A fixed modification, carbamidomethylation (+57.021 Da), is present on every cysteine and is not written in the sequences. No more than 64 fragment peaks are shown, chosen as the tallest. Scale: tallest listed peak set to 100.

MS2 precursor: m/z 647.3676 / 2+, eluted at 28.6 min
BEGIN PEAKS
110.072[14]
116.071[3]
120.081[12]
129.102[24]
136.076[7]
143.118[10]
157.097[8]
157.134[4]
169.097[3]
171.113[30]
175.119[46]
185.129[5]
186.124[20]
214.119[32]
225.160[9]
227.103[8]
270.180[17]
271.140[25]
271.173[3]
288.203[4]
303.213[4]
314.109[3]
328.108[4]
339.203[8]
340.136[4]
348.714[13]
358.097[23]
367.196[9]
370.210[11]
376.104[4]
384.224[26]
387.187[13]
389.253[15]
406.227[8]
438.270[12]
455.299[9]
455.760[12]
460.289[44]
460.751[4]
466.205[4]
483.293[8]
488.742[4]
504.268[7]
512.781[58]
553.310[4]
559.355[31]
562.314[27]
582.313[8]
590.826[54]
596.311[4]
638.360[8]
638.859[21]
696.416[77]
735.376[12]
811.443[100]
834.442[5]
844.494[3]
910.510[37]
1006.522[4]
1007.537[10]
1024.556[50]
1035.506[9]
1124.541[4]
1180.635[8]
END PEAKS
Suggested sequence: LGVNVDHVATLR (0.99)
Modified residues: none | Theoretical neutral mass: 1292.7201 Da | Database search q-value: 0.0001 | Species: Myxococcus xanthus | Measured neutral mass: 1292.721 Da | Order not fixed by the main ion series: none
Matched peaks:
811.44 → y7
696.42 → y6
512.78 → y9(2+)
590.83 → y11(2+)
1024.56 → y9
175.12 → y1
460.29 → y4
910.51 → y8
214.12 → internal VN
559.36 → y5
171.11 → b2
562.31 → y10(2+)
384.22 → b4
271.14 → internal GVN
129.10 → internal GV-CO
638.86 → precursor-NH3(2+)
186.12 → internal VN-CO
270.18 → b3
389.25 → y3
110.07 → imm(H)
348.71 → y6(2+)
735.38 → b7
455.76 → y8(2+)
370.21 → internal GVNV
1007.54 → y9-NH3
143.12 → a2
455.30 → a5
367.20 → b4-NH3
157.10 → internal GV
483.29 → b5
1180.64 → y11
406.23 → y7(2+)
638.36 → precursor-H2O(2+)
582.31 → y11-NH3(2+)
504.27 → y9-NH3(2+)
834.44 → b8
288.20 → y2
466.21 → internal NVDH
553.31 → y10-H2O(2+)
1006.52 → b10

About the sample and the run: Sampled organism(s): Myxococcus xanthus DK 1622. Sample details: strain: DK1622 derivative. The digesting enzyme was trypsin. For these measurements the instrument was Q Exactive.